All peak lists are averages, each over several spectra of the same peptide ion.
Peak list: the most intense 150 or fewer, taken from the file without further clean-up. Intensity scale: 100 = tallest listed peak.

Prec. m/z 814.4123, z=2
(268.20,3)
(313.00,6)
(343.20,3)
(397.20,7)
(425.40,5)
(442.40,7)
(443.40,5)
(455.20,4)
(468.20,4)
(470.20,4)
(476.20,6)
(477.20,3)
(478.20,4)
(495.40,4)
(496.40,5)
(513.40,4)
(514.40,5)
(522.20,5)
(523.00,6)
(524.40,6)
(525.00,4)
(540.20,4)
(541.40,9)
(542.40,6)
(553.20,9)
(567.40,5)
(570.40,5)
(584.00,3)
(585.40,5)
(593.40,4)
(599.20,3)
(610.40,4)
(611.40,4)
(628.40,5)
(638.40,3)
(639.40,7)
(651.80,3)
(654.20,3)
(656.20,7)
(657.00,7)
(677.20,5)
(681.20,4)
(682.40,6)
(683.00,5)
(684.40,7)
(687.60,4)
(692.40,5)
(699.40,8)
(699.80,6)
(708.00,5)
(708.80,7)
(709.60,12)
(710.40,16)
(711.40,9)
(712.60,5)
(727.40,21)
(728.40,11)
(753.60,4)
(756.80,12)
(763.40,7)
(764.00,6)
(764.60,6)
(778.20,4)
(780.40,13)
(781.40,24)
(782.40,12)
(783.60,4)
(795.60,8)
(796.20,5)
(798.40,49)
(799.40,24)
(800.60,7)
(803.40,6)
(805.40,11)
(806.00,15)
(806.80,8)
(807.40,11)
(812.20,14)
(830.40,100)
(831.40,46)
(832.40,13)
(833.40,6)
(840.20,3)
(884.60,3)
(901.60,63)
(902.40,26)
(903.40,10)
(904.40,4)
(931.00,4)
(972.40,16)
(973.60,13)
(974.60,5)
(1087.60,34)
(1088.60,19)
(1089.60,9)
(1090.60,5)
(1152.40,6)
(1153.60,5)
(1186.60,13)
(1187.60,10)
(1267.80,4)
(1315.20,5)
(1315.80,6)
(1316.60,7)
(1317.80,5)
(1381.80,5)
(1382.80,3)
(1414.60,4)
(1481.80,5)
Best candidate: VNVEVDAAPQEDLTK
Probability correct: 0.99
Chemical formula: C69H114N18O27
Matched intensity: 55%
Order taken from the database: V1-E4, P9-E11, D12-T14
Ion assignments:
y7	830.40
y8	901.60
b8	798.40
y7 13C	831.40
y10	1087.60
y8 13C	902.40
b8 13C	799.40
b8-17	781.40
b7	727.40
y10 13C	1088.60
y9	972.40
b7-17	710.40
y11	1186.60
b8-18	780.40
y9 13C	973.60
b8-17 13C	782.40
p-18^2	805.40
b7 13C	728.40
y11 13C	1187.60
b7-17 13C	711.40
b5	541.40
b6-17	639.40
y4	476.20
a6	628.40
b14	1481.80
a5	513.40
b6-18	638.40
y3-18	343.20

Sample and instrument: The biological source of the sample is Danio rerio. The fragments were produced by CID. Low-resolution MS/MS; allow 0.5 m/z on fragment masses.